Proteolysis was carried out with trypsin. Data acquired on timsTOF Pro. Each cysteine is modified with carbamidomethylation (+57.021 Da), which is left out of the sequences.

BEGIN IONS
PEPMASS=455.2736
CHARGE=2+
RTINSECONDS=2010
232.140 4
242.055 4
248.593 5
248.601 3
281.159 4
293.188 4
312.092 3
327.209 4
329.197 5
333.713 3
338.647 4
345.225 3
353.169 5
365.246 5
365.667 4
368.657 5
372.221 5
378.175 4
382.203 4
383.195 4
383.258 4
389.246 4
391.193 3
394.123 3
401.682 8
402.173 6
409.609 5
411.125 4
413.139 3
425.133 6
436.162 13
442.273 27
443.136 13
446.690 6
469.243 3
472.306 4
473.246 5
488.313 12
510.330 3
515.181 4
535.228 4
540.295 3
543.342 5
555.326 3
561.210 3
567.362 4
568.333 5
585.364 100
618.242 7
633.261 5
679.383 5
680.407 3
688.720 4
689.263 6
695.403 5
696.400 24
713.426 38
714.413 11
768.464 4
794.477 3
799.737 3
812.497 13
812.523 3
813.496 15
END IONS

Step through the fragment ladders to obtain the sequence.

Precursor: m/z 455.2736; charge: 2+; neutral mass: 908.533 Da.

For the y series, read from the C-terminus and start from water plus a proton (19.018):
y(n) 389.246: +370.228 = a gap, not read here
y(n) 488.313: +99.067 = V
y(n) 585.364: +97.051 = P
y(n) 713.426: +128.062 = Q
y(n) 812.497: +99.071 = V
MH+ minus the last y ion: 97.04 = P

The steps fix PVQPV{370.228}, where a mass stands for residues that they leave open.

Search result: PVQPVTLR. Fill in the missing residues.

TLR accounts for the 370.228 gap (calc. 370.233).
Its calculated mass is 908.544 Da, and the precursor gives 908.533.

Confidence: 0.99
Fragment annotation: 293.188 y(5)++; 372.221 y(3)-NH3; 389.246 y(3); 488.313 y(4); 567.362 y(5)-H2O; 568.333 y(5)-NH3; 585.364 y(5); 695.403 y(6)-H2O; 696.400 y(6)-NH3; 713.426 y(6); 794.477 y(7)-H2O; 812.497 y(7)